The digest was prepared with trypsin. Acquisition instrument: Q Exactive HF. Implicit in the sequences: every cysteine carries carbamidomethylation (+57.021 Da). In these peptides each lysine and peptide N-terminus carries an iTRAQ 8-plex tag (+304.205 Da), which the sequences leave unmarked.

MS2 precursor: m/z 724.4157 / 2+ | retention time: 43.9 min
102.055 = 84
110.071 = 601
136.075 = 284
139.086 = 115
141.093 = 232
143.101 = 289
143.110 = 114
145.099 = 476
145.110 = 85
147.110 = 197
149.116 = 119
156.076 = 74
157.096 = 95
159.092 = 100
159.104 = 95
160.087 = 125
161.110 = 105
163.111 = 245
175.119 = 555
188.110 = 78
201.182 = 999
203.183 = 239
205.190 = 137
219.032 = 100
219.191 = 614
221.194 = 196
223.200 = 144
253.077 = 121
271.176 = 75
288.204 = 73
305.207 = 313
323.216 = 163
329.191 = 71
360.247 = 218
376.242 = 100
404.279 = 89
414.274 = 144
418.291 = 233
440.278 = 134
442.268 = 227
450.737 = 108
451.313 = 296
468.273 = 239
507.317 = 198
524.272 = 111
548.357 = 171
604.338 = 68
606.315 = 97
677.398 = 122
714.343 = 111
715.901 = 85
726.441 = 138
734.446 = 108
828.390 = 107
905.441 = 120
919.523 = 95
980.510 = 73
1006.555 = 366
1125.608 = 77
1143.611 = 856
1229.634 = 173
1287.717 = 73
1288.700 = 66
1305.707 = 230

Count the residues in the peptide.
Residues: 9.

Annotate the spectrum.
mz,ion
102.055,E immonium
110.071,H immonium
175.119,y1
271.176,y2-NH3
288.204,y2
414.274,a1
442.268,b1
450.737,b5²⁺
524.272,b6²⁺
548.357,y4
677.398,y5
715.901,precursor-NH3²⁺
919.523,y7
1006.555,y8

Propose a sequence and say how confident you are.
HSLEEFLIR
Probability: 99%

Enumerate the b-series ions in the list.
b1, b5 and b6.

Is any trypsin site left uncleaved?
No site was missed.

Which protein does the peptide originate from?
Putative dnaJ-like subfamily C member 1-like (C7M84_013575, A0A3R7Q4G8), residues 153 to 161.

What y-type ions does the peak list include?
y1, y2, y4, y5, y7 and y8.